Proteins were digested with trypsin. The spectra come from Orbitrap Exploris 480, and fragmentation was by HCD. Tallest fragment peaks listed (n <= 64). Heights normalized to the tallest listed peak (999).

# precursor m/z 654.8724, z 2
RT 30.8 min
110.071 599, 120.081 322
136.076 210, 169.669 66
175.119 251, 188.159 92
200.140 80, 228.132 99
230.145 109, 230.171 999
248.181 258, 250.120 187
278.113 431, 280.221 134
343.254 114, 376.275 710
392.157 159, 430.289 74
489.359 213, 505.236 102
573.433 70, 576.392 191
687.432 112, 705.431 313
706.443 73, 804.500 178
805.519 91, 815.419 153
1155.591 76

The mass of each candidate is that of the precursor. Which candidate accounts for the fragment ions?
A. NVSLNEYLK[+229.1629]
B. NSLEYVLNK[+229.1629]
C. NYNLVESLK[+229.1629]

C
Matches among the b and y ions: 2 for A, 1 for B and 8 for C.

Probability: 0.99
Peak annotations: immonium Y 136.076, int NL-CO 200.140, int NL 228.132, tag ion 230.171, a2 250.120, b2 278.113, y1 376.275, b3 392.157, y2 489.359, b4 505.236, y3 576.392, y4 705.431, y5 804.500